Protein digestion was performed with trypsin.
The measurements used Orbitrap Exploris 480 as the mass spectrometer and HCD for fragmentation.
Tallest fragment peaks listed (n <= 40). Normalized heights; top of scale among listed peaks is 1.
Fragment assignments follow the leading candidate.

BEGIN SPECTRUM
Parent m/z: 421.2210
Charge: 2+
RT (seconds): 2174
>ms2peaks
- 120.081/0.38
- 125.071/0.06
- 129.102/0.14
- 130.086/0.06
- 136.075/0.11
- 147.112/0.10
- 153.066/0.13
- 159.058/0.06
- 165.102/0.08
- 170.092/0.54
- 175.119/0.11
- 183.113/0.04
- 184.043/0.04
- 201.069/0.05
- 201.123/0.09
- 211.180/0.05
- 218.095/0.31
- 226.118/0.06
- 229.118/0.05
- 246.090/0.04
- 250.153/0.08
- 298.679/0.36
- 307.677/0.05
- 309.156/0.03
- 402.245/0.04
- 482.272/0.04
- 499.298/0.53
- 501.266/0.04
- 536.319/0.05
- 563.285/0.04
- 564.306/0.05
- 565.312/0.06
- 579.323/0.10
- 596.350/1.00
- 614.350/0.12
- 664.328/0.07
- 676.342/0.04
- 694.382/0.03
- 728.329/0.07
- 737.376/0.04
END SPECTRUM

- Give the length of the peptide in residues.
  It contains 7 residues.

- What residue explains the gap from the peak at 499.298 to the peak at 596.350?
  The observed gap, 97.052, agrees with the residue mass of proline (P), 97.053.

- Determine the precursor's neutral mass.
  840.427 Da, found by subtracting 1.00728 from the m/z and multiplying the difference by 2.

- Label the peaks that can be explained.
  y5 = 596.350 | y4 = 499.298 | y5++ = 298.679 | a2 = 218.095 | y1 = 175.119 | y5-NH3 = 579.323 | y4++ = 250.153 | b2 = 246.090 | y4-NH3 = 482.272 | y3 = 402.245 | int. PPN = 309.156

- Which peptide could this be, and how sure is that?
  NMPPNIR
Match confidence: 0.95